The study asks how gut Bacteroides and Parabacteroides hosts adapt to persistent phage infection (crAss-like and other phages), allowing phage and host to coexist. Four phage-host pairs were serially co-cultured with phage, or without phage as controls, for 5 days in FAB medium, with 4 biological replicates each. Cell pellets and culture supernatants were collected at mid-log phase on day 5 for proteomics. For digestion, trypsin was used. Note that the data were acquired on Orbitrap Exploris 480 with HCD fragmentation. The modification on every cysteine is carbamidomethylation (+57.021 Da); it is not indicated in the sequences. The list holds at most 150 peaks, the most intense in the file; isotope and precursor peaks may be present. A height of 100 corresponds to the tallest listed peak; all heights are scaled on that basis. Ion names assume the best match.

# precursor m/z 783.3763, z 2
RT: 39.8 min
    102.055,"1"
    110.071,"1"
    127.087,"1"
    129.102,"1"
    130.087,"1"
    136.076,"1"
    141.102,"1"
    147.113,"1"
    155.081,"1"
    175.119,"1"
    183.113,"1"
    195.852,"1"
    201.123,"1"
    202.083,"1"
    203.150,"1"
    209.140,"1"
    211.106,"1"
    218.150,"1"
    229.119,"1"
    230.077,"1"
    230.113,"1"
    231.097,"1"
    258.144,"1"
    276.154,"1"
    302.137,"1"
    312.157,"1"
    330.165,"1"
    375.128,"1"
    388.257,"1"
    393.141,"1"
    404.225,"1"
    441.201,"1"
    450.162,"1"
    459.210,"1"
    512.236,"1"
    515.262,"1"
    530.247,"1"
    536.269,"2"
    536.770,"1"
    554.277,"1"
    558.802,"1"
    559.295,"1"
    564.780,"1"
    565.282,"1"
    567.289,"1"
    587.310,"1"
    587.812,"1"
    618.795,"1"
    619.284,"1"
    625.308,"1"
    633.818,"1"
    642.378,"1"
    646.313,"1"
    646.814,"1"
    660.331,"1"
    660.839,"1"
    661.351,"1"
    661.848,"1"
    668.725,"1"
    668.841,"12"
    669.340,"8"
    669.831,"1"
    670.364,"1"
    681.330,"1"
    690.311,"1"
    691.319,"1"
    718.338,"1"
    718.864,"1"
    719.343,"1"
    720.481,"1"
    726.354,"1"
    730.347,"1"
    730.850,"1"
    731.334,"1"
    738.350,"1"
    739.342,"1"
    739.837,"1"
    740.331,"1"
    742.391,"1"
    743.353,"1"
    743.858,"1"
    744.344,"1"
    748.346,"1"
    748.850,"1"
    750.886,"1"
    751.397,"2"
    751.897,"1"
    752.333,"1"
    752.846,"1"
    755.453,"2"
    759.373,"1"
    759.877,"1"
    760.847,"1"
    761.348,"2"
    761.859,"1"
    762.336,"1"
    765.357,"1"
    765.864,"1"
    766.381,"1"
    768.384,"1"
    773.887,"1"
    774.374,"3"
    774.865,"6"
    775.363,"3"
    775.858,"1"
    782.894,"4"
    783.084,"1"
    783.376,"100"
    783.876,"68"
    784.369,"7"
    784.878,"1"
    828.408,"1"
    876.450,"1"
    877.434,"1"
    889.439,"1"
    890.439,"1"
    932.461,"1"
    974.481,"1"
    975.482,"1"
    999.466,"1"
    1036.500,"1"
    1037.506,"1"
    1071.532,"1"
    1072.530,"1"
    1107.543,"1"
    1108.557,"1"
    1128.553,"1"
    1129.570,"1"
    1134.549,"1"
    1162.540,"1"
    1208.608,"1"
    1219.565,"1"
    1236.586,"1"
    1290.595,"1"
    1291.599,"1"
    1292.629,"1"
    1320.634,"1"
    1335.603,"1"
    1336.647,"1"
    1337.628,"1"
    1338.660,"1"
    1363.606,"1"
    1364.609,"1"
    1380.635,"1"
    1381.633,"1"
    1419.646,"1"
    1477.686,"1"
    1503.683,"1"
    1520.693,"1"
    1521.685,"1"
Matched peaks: 102.055: a1 | 129.102: y1-H2O | 130.087: y1-NH3 | 147.113: y1 | 201.123: a2 | 211.106: b2-H2O | 229.119: b2 | 258.144: y2-H2O | 276.154: y2 | 302.137: internal TEA | 312.157: b3-H2O | 330.165: b3 | 441.201: b4-H2O | 459.210: b4 | 512.236: b5-H2O | 530.247: b5 | 554.277: y10^2 | 618.795: y11^2 | 690.311: y6 | 691.319: y6 M+1 | 718.864: y13^2 | 761.348: y7 | 774.374: p-H2O^2 | 774.865: p-NH3^2 | 775.363: p-NH3^2 M+1 | 775.858: p-NH3^2 M+2 | 783.376: p^2 | 783.876: p^2 M+1 | 876.450: b8 | 889.439: y8 | 890.439: y8 M+1 | 1036.500: y9 | 1037.506: y9 M+1 | 1107.543: y10 | 1108.557: y10 M+1 | 1219.565: y11-NH3 | 1236.586: y11 | 1290.595: b12 | 1291.599: b12 M+1 | 1320.634: y12-NH3 | 1337.628: y12 | 1419.646: b13
Suggested sequence: EVTEAFKAANNDEK, high
Modified residues: none | Formula: C66H104N18O26 | Calculated monoisotopic mass: 1564.7369 Da | Error: +0.7 ppm | Organism: Bacteroides intestinalis